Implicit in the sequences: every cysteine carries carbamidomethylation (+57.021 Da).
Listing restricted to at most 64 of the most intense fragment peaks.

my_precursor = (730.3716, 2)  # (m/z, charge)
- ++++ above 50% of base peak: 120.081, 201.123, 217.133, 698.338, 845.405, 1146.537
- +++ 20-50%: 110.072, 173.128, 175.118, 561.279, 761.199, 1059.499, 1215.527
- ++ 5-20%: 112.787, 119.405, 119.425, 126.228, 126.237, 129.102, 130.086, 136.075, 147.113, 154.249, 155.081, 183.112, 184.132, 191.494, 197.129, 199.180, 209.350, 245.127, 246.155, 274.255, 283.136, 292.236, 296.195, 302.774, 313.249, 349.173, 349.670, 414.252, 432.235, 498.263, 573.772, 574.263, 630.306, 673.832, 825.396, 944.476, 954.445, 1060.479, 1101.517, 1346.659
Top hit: LSISDVFHEWAR
Probability: 99%
Also possible: none in contention
Modified residues: none
Chemical formula: C67H98N18O19
Calculated monoisotopic mass: 1458.7256 Da
Precursor error: +2.1 ppm
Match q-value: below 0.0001
Neutral mass: 1458.729 Da
Explained peaks: 110.072 imm(H) | 120.081 imm(F) | 173.128 a2 | 175.118 y1 | 183.112 b2-H2O | 201.123 b2 | 246.155 y2 | 296.195 b3-H2O | 432.235 y3 | 498.263 b5-H2O | 561.279 y4 | 573.772 y9^2+ | 630.306 y10^2+ | 673.832 y11^2+ | 698.338 y5 | 845.405 y6 | 944.476 y7 | 1059.499 y8 | 1146.537 y9 | 1346.659 y11

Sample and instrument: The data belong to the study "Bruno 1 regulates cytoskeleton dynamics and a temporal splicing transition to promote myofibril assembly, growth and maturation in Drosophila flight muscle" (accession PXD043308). The material is from Drosophila melanogaster. Conditions of this sample: material: flight muscle. Proteins were cut into peptides with trypsin. Fragment spectra were generated by HCD and measured on Q Exactive HF.